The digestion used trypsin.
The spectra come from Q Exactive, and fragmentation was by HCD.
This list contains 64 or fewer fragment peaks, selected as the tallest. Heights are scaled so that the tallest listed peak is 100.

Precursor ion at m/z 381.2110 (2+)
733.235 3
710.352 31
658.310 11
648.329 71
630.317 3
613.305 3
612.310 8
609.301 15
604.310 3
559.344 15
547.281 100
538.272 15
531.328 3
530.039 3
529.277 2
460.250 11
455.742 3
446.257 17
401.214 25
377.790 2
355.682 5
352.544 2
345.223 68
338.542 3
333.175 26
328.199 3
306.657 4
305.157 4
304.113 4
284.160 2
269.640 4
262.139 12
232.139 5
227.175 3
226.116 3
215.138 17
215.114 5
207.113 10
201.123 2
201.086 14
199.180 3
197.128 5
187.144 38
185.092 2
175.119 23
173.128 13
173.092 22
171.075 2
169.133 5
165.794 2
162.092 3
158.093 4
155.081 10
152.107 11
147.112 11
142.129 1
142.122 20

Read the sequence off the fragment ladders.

Precursor neutral mass is 760.407 Da (m/z 381.2110, charge state 2+).

The y ions, taken from the C-terminus, build up from water plus a proton (19.018):
y1 175.119: +156.101 = R
y2 232.139: +57.020 = G
y3 345.223: +113.084 = L/I
y4 460.250: +115.027 = D
y5 547.281: +87.031 = S
y6 648.329: +101.048 = T
From the final y ion to the whole peptide (MH+): 113.09 = L/I

The matching sequence is LTSDLGR, which has a calculated mass of 760.408 Da. The ladders do not distinguish L from I.

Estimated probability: 99%
Explained peaks:
- 158.093: y1-NH3
- 175.119: y1
- 187.144: a2
- 197.128: b2-H2O
- 215.114: y2-NH3
- 215.138: b2
- 232.139: y2
- 284.160: b3-H2O
- 304.113: int. TSD
- 328.199: y3-NH3
- 345.223: y3
- 460.250: y4
- 547.281: y5
- 630.317: y6-H2O
- 648.329: y6